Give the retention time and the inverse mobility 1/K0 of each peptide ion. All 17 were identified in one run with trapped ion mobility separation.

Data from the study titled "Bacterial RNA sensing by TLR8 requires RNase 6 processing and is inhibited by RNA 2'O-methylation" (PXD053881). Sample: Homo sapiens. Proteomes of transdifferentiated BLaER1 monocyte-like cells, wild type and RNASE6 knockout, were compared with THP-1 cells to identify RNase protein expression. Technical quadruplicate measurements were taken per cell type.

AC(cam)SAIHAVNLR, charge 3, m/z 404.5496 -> 1/K0 0.783, RT 20.0 min
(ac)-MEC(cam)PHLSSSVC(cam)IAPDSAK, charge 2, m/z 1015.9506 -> 1/K0 1.147, RT 60.8 min
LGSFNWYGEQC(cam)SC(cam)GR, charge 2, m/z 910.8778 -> 1/K0 1.064, RT 58.1 min
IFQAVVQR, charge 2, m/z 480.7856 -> 1/K0 0.839, RT 28.4 min
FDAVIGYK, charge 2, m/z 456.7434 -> 1/K0 0.783, RT 39.5 min
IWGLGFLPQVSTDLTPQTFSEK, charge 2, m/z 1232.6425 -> 1/K0 1.307, RT 91.4 min
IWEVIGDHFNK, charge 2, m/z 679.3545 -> 1/K0 0.962, RT 56.2 min
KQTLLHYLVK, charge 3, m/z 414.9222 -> 1/K0 0.720, RT 33.2 min
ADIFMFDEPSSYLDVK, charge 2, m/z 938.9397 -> 1/K0 1.162, RT 86.1 min
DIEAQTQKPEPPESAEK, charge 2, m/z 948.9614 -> 1/K0 1.147, RT 18.8 min
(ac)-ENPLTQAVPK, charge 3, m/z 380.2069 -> 1/K0 0.736, RT 30.4 min
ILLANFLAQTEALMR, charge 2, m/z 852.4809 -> 1/K0 1.114, RT 93.4 min
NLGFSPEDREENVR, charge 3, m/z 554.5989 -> 1/K0 0.832, RT 29.6 min
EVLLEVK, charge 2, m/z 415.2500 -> 1/K0 0.778, RT 34.9 min
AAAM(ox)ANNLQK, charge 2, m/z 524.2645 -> 1/K0 0.843, RT 6.2 min
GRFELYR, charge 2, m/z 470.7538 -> 1/K0 0.829, RT 20.5 min
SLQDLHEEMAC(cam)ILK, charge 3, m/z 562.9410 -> 1/K0 0.800, RT 72.7 min